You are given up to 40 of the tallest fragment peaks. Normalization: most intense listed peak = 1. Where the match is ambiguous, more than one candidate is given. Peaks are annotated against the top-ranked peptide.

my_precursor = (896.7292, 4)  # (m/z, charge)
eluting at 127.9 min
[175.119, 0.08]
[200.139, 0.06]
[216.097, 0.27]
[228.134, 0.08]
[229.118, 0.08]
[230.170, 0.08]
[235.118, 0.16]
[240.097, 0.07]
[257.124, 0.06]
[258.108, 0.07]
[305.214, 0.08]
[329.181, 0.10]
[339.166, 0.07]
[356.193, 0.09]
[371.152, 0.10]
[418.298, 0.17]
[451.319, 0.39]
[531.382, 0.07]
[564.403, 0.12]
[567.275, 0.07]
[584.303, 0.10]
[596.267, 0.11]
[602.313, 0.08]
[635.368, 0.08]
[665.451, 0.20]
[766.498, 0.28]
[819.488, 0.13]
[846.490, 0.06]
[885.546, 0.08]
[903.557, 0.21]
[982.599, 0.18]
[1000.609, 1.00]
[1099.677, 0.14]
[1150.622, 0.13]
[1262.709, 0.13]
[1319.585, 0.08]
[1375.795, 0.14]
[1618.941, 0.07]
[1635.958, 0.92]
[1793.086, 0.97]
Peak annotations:
- 200.139: NL-CO internal
- 216.097: b2
- 228.134: NL internal
- 229.118: VE internal
- 235.118: PH internal
- 240.097: QE-H2O internal
- 257.124: QQ internal
- 258.108: QE internal
- 305.214: intact tag
- 329.181: b3
- 356.193: VQQ internal
- 451.319: y1
- 564.403: y2
- 584.303: b6-H2O
- 602.313: b6
- 665.451: y3
- 766.498: y4
- 885.546: y5-H2O
- 903.557: y5
- 982.599: y6-H2O
- 1000.609: y6
- 1099.677: y7
- 1319.585: b12
First choice: TNLSSVSDC(+57.02)VQQVVELLQEQNIVPHTTIK(+304.21), 0.90
Molecular formula: C148[13C]7H260N40[15N]2O52S | Calculated mass: 3582.8888 Da | Intensity explained: 54% | Cleavages seen: 11 of 28 | Order taken from the database: T1-N2, S4-V6, S7-Q12, V13-I22

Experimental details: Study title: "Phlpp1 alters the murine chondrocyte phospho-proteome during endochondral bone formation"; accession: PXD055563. Organism of origin: Mus musculus. Recorded for this sample: material: chondrocytes; extract: total protein (unenriched); fraction: 10. Peptides were generated by digestion with trypsin. MS used: Orbitrap Fusion Lumos.